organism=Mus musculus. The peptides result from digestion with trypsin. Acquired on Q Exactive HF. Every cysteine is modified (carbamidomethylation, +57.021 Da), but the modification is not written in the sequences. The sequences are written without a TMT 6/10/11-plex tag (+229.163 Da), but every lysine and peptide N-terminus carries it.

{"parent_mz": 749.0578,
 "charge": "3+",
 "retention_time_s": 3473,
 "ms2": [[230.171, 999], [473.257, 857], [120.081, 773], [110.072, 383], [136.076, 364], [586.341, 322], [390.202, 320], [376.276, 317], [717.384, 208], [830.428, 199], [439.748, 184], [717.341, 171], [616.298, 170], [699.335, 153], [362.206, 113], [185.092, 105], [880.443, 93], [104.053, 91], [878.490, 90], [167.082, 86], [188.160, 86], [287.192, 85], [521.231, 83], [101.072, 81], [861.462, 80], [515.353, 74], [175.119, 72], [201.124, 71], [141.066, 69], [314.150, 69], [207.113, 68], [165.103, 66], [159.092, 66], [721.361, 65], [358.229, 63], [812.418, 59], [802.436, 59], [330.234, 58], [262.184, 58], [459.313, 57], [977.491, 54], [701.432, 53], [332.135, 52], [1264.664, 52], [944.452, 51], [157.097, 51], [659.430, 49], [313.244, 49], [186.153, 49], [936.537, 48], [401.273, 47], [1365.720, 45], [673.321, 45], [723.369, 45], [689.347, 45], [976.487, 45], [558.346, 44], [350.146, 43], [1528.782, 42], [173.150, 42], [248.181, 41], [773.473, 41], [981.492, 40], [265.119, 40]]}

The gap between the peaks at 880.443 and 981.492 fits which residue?
The spacing of 101.049 matches threonine (T), whose residue mass is 101.048.

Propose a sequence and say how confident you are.
GADIMYTGTLDCWRK
Probability: 0.99

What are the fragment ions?
104.053 = Imm-M; 136.076 = Imm-Y; 159.092 = Imm-W; 230.171 = tag ion; 265.119 = internal YT; 287.192 = b1; 330.234 = a2; 358.229 = b2; 376.276 = y1; 439.748 = y4 2+; 473.257 = b3; 515.353 = y2-NH3; 558.346 = a4; 586.341 = b4; 701.432 = y3-NH3; 717.384 = b5; 861.462 = y4-NH3; 878.490 = y4; 880.443 = b6; 976.487 = y5-NH3; 977.491 = y5-NH3 M+1; 981.492 = b7; 1264.664 = y8; 1365.720 = y9; 1528.782 = y10

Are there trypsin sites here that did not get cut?
1: after R14.

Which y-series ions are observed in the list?
y1, y4, y8, y9 and y10.

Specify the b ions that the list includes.
b1, b2, b3, b4, b5, b6 and b7.